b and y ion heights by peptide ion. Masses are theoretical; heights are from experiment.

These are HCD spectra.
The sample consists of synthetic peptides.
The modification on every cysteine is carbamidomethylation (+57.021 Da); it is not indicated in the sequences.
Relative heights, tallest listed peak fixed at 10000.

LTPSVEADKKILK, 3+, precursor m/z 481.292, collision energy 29
BEGIN PEAKS
(147.113 | 400) [y1]
(187.144 | 2400) [y3++]
(215.139 | 1899) [b2]
(260.197 | 300) [y2]
(315.239 | 300) [y5++]
(373.281 | 100) [y3]
(408.271 | 100) [y7++]
(472.792 | 100) [y8++]
(501.376 | 100) [y4]
(522.327 | 400) [y9++]
(565.843 | 1000) [y10++]
(614.369 | 10000) [y11++]
(629.471 | 200) [y5]
(664.893 | 600) [y12++]
(815.535 | 300) [y7]
(944.578 | 300) [y8]
(1043.646 | 200) [y9]
(1130.678 | 100) [y10]
END PEAKS

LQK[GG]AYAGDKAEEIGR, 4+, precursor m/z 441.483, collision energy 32
BEGIN PEAKS
(175.119 | 1200) [y1]
(232.140 | 2000) [y2]
(242.150 | 1899) [b2]
(242.648 | 400) [b3++]
(345.224 | 2100) [y3]
(401.725 | 2800) [y7++]
(459.238 | 1100) [y8++]
(474.267 | 2300) [y4]
(484.288 | 700) [b3]
(487.749 | 5298) [y9++]
(523.267 | 8501) [y10++]
(555.325 | 1200) [b4]
(603.310 | 4600) [y5]
(604.799 | 3201) [y11++]
(640.318 | 1600) [y12++]
(674.347 | 10000) [y6]
(718.388 | 500) [b5]
(802.442 | 1200) [y7]
(917.469 | 600) [y8]
(974.490 | 1300) [y9]
(1045.527 | 700) [y10]
END PEAKS

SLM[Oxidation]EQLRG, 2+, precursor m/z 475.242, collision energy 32
BEGIN PEAKS
(201.123 | 2700) [b2]
(232.140 | 1400) [y2]
(345.224 | 1700) [y3]
(348.159 | 400) [b3]
(375.184 | 1300) [y6++]
(431.726 | 400) [y7++]
(473.283 | 3501) [y4]
(602.326 | 8599) [y5]
(749.361 | 10000) [y6]
END PEAKS

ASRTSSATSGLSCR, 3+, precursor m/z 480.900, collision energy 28
BEGIN PEAKS
(159.076 | 200) [b2]
(175.119 | 500) [y1]
(211.594 | 100) [y3++]
(268.136 | 1000) [y4++]
(295.648 | 200) [b6++]
(296.647 | 200) [y5++]
(315.178 | 200) [b3]
(331.167 | 800) [b7++]
(335.150 | 900) [y2]
(340.163 | 1200) [y6++]
(381.691 | 1600) [b8++]
(390.687 | 500) [y7++]
(422.182 | 9199) [y3]
(425.207 | 300) [b9++]
(453.717 | 300) [b10++]
(503.257 | 500) [b5]
(535.266 | 3799) [y4]
(590.289 | 2200) [b6]
(592.287 | 10000) [y5]
(661.326 | 6899) [b7]
(679.319 | 7700) [y6]
(762.374 | 2700) [b8]
(780.367 | 1500) [y7]
(849.406 | 600) [b9]
(851.404 | 200) [y8]
(906.428 | 2300) [b10]
END PEAKS

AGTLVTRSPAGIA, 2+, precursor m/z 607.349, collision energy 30
BEGIN PEAKS
(129.066 | 200) [b2]
(203.139 | 1600) [y2]
(230.114 | 3701) [b3]
(260.160 | 400) [y3]
(343.198 | 2100) [b4]
(393.727 | 200) [b8++]
(428.250 | 1100) [y5]
(436.253 | 100) [y9++]
(442.266 | 1300) [b5]
(477.772 | 400) [b10++]
(492.795 | 200) [y10++]
(506.283 | 2500) [b11++]
(515.282 | 600) [y6]
(543.314 | 200) [b6]
(562.825 | 1100) [b12++]
(671.383 | 1600) [y7]
(699.415 | 1300) [b7]
(772.431 | 9302) [y8]
(786.447 | 1600) [b8]
(871.500 | 7700) [y9]
(883.500 | 800) [b9]
(954.537 | 1899) [b10]
(984.584 | 1600) [y10]
(1011.558 | 10000) [b11]
(1085.631 | 100) [y11]
(1124.642 | 200) [b12]
END PEAKS

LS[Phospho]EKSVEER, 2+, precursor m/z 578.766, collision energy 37
BEGIN PEAKS
(175.119 | 1400) [y1]
(304.162 | 2600) [y2]
(374.203 | 1300) [y6++]
(433.204 | 1400) [y3]
(532.273 | 2300) [y4]
(619.305 | 10000) [y5]
(747.400 | 1801) [y6]
(876.442 | 300) [y7]
END PEAKS

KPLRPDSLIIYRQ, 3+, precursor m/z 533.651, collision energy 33
BEGIN PEAKS
(147.076 | 1100) [y1]
(290.166 | 100) [y4++]
(303.178 | 100) [y2]
(354.214 | 200) [b6++]
(397.730 | 100) [b7++]
(454.272 | 500) [b8++]
(466.241 | 900) [y3]
(510.814 | 400) [b9++]
(579.325 | 1899) [y4]
(687.399 | 700) [y11++]
(692.409 | 600) [y5]
(726.938 | 100) [b12++]
(735.925 | 10000) [y12++]
(892.525 | 600) [y7]
(907.536 | 300) [b8]
(1104.605 | 200) [y9]
END PEAKS

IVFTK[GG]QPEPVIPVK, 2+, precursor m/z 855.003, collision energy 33
BEGIN PEAKS
(147.113 | 2500) [y1]
(213.160 | 2800) [b2]
(246.181 | 600) [y2]
(343.234 | 10000) [y3]
(360.228 | 700) [b3]
(456.318 | 1500) [y4]
(461.276 | 200) [b4]
(624.869 | 300) [y10++]
(652.439 | 3501) [y6]
(675.393 | 500) [y11++]
(703.414 | 500) [b5]
(748.927 | 500) [y12++]
(781.482 | 300) [y7]
(831.472 | 900) [b6]
(878.535 | 7998) [y8]
(1006.593 | 1500) [y9]
(1057.568 | 600) [b8]
(1154.620 | 700) [b9]
(1248.731 | 1100) [y10]
(1253.689 | 300) [b10]
(1349.779 | 1000) [y11]
(1366.773 | 600) [b11]
(1496.847 | 700) [y12]
END PEAKS